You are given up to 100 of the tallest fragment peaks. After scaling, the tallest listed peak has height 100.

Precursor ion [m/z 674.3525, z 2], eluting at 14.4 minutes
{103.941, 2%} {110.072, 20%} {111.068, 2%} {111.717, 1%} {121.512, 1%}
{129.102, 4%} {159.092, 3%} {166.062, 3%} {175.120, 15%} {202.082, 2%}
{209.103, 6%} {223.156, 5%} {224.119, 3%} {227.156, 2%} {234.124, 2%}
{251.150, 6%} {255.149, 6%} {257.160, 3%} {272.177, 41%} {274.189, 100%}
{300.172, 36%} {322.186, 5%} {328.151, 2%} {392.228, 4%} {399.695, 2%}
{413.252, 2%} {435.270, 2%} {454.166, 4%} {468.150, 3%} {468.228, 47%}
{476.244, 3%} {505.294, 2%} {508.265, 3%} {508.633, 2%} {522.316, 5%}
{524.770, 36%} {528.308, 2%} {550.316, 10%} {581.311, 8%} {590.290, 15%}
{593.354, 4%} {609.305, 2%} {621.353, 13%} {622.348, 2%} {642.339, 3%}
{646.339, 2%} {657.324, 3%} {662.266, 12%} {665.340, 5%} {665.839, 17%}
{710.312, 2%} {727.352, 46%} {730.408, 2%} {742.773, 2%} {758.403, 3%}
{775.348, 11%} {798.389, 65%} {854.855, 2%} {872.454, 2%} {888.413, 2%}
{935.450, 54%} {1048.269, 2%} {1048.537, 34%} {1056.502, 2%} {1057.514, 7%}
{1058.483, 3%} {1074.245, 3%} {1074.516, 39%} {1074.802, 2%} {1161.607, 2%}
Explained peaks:
| m/z | ion |
|---|---|
| 110.072 | imm. H |
| 159.092 | imm. W |
| 175.120 | y1 |
| 202.082 | internal NS |
| 209.103 | internal HA |
| 223.156 | internal IH-CO |
| 251.150 | internal IH |
| 257.160 | y2-NH3 |
| 272.177 | a2 |
| 274.189 | y2 |
| 300.172 | b2 |
| 322.186 | internal IHA |
| 399.695 | y7++ |
| 413.252 | b3 |
| 435.270 | internal IIHA |
| 468.228 | y8++ |
| 476.244 | y4 |
| 524.770 | y9++ |
| 550.316 | b4 |
| 581.311 | y10++ |
| 590.290 | y5 |
| 593.354 | a5 |
| 621.353 | b5 |
| 665.340 | parent-H2O++ |
| 665.839 | parent-NH3++ |
| 727.352 | y6 |
| 758.403 | b6 |
| 798.389 | y7 |
| 872.454 | b7 |
| 935.450 | y8 |
| 1048.537 | y9 |
| 1056.502 | b9-H2O |
| 1074.516 | b9 |
| 1161.607 | y10 |
Candidates: {"WIIHAHNSDVR": "99%"}
Mods: none | Elemental formula: C60H90N20O16 | Matched intensity: 85% | Bond coverage: 9 of 10 | Order not shown by the fragments: S8-D9

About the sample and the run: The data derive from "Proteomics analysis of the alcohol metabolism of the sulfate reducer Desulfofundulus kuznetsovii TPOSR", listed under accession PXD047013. The sample comes from Desulfofundulus sp. TPOSR. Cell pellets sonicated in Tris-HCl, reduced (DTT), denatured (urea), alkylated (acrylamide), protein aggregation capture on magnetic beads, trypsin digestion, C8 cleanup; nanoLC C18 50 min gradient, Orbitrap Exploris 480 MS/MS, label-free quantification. Experimental condition: strain: TPOSR (DSM 110707); genome: GCF_011393055.1; material: cells; treatment: lactate (20 mM) as electron donor; time: mid-exponential phase. Enzyme: trypsin. For these measurements the instrument was Orbitrap Exploris 480 and fragmentation was done by HCD.